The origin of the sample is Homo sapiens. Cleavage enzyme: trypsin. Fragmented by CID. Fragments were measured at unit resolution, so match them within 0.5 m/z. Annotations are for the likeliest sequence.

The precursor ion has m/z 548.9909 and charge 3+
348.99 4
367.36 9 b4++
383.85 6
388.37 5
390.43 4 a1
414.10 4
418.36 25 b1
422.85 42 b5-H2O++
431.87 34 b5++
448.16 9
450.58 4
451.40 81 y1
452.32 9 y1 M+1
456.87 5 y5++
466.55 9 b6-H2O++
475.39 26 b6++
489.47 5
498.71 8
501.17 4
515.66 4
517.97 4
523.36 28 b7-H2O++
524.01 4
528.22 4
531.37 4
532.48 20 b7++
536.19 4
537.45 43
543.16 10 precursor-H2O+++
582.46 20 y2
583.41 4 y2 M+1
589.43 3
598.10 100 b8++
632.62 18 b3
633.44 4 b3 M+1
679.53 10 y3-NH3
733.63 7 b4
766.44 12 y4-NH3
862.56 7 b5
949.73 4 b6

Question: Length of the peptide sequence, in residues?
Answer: A total of 9 residues.

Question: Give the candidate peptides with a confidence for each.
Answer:
- [TMTpro]-ITITESNMK[TMTpro] (secure, 99%)

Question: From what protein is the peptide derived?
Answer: Wee1-like protein kinase (WEE1, P30291), residues 284 to 292.

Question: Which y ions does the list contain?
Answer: y1, y2 and y5.

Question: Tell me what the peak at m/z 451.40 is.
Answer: m/z 451.40 is assigned as y1, that is, the last residue (K), charge 1+.

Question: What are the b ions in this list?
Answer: b1, b3, b4, b5, b6, b7 and b8.